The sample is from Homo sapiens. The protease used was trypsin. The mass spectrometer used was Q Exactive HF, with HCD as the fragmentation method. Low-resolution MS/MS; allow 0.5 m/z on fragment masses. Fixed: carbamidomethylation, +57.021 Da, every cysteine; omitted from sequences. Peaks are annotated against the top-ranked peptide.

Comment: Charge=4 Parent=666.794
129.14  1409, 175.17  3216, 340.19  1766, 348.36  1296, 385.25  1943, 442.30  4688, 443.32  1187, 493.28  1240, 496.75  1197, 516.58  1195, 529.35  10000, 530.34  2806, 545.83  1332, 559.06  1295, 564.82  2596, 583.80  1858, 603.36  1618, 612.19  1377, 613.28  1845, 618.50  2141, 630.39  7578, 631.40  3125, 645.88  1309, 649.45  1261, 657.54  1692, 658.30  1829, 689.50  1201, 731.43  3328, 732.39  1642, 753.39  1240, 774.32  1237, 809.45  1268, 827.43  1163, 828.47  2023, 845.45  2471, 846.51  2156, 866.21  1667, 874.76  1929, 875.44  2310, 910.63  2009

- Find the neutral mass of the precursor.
  From (m/z − 1.00728) × 4 we get 2663.147 Da.

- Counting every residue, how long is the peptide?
  A total of 27 residues.

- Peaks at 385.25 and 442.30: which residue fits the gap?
  The distance between the peaks is 57.05, which fits the residue mass of glycine (G), 57.02.

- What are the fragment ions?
    175.17 y1
  340.19 b3
  385.25 y3
  442.30 y4
  443.32 y4 isotope
  529.35 y5
  530.34 y5 isotope
  545.83 b16^3
  613.28 b6
  630.39 y6
  631.40 y6 isotope
  645.88 b13^2
  689.50 b14^2
  731.43 y7
  732.39 y7 isotope
  753.39 b15^2
  827.43 y8-18
  828.47 y17^2 or y8-17
  845.45 y8
  874.76 b18^2
  910.63 b19^2

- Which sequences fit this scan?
  TTHGSESDGHSHGSQEGGANTTSGPIR
Est. probability: 0.99

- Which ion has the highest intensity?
  mz=529.35; ion=y5; description=the last 5 residues (SGPIR), charge 1+